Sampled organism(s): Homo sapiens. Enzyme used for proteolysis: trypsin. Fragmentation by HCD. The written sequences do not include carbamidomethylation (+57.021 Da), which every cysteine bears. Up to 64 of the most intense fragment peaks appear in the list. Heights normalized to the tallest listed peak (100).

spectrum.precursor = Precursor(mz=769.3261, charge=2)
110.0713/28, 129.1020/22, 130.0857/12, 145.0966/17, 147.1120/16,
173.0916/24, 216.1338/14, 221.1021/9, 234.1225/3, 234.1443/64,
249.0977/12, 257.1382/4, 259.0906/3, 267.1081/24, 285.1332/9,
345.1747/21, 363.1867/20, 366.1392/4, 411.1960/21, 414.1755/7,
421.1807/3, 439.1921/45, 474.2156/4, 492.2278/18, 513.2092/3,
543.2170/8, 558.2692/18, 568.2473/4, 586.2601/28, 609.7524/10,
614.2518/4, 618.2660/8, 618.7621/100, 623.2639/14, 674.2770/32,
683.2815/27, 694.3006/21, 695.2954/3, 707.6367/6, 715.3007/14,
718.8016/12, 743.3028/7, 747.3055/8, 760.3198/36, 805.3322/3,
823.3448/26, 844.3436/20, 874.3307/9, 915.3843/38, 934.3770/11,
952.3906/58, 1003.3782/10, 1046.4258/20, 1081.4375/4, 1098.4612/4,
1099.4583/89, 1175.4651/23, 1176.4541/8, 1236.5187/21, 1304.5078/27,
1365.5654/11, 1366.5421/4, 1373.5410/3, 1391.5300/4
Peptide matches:
* TAEHFQ(deam)EAMEESK (0.99)
Modifications: deamidation on Q6; Calculated monoisotopic mass: 1536.6402 Da; Backbone bonds with an ion: 12 of 12; From protein: 45 kDa calcium-binding protein (SDF4, Q9BRK5); Taxon: Homo sapiens; Residues the ladder does not order: none
Labelled peaks: 110.0713 is imm H | 129.1020 is y1-18 | 130.0857 is y1-17 | 145.0966 is a2 | 147.1120 is y1 | 173.0916 is b2 | 216.1338 is y2-18 | 234.1443 is y2 | 249.0977 is int(EH-18) | 257.1382 is int(HF-28) | 259.0906 is int(Q(deam)E) | 267.1081 is int(EH) | 285.1332 is int(HF) | 345.1747 is y3-18 | 363.1867 is y3 | 411.1960 is a4 | 414.1755 is int(EHF) | 421.1807 is b4-18 | 439.1921 is b4 | 474.2156 is y4-18 | 492.2278 is y4 | 543.2170 is int(EHFQ(deam)) | 558.2692 is a5 | 568.2473 is b5-18 | 586.2601 is b5 | 609.7524 is y10-18^2+ | 618.7621 is y10^2+ | 623.2639 is y5 | 674.2770 is y11-18^2+ | 683.2815 is y11^2+ | 694.3006 is y6 | 715.3007 is b6 | 718.8016 is y12^2+ | 760.3198 is precursor-18^2+ | 805.3322 is y7-18 | 823.3448 is y7 | 844.3436 is b7 | 915.3843 is b8 | 934.3770 is y8-18 | 952.3906 is y8 | 1046.4258 is b9 | 1081.4375 is y9-18 | 1099.4583 is y9 | 1175.4651 is b10 | 1236.5187 is y10 | 1304.5078 is b11 | 1365.5654 is y11 | 1373.5410 is b12-18 | 1391.5300 is b12